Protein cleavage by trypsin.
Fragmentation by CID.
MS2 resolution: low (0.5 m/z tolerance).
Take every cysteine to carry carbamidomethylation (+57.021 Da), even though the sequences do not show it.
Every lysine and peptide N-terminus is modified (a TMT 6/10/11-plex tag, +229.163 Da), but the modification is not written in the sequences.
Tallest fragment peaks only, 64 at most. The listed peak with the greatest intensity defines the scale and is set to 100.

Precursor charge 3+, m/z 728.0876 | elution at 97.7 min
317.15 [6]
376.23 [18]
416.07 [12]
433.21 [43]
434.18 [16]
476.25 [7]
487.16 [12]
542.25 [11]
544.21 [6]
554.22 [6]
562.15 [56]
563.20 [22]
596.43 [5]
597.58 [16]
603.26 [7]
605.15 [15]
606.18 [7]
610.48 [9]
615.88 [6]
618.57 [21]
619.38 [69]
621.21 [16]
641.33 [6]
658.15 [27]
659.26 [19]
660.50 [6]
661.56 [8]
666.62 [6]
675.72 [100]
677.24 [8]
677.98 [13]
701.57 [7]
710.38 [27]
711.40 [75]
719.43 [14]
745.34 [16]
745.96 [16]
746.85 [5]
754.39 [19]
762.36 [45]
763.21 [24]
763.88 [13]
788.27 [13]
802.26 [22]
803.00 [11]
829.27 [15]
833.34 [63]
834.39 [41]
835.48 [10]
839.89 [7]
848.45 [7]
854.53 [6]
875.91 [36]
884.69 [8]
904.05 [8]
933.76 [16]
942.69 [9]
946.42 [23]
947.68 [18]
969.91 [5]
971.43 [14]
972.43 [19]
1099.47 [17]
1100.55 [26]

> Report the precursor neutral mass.
2181.241 Da, obtained as 3 × (m/z − 1.00728).

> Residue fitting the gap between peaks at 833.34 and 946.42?
Subtraction gives 113.08, which matches the residue mass of leucine or isoleucine (L/I) (113.08).

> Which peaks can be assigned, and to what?
b(1) 317.15, y(1) 376.23, y(2) 433.21, y(2) isotope 434.18, y(8)++ 542.25, y(3)-H2O 544.21, y(3) 562.15, y(3) isotope 563.20, b(9)++ 618.57, b(10)++ 675.72, b(11)++ 711.40, y(5)-NH3 or b(12)-H2O++ 745.34, y(5) 762.36, y(5) isotope 763.21, y(6) 833.34, y(6) isotope 834.39, b(14)++ 875.91, b(15)++ 904.05, y(7) 946.42, b(7) 971.43, b(8) 1099.47

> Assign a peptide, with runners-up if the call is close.
* SLLDALEQHLASLEGK (confidence 0.99)